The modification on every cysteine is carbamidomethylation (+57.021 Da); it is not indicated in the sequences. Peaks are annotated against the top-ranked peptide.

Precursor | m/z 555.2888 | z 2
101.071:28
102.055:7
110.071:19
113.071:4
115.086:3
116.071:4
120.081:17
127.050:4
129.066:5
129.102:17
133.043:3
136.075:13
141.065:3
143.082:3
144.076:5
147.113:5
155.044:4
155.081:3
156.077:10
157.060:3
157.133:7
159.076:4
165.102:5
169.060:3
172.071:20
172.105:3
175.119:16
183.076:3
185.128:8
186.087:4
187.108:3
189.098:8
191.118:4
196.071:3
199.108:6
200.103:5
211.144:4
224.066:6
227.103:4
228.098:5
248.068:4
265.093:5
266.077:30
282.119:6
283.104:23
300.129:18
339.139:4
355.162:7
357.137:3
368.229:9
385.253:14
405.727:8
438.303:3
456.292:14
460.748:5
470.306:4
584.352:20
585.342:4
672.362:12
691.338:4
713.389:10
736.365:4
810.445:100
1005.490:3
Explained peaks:
175.119 → y1
385.253 → y3
456.292 → y4
584.352 → y5
713.389 → y6
810.445 → y7
405.727 → y7^2
172.071 → b2
300.129 → b3
368.229 → y3-NH3
460.748 → y8-H2O^2
155.044 → b2-NH3
282.119 → b3-H2O
283.104 → b3-NH3
144.076 → a2
186.087 → GQ internal
199.108 → PE-CO internal
200.103 → QA internal
211.144 → PL internal
227.103 → PE internal
355.162 → QPE internal
101.071 → imm. Q
102.055 → imm. E
Possible identities:
* NGQPEQAPLR, probability 99%
Modified residues: none
Theoretical neutral mass: 1108.5625 Da
Error: +0.5 ppm
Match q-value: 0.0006
Precursor neutral mass: 1108.563 Da

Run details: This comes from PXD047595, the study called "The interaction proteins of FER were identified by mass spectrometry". The biological material was derived from Arabidopsis thaliana. Recorded for this sample: genotype: FER-GFP transgenic; treatment: FER-GFP pull-down. Proteins were cut into peptides with trypsin. Peptides were fragmented with HCD and the spectra were recorded on Q Exactive Plus.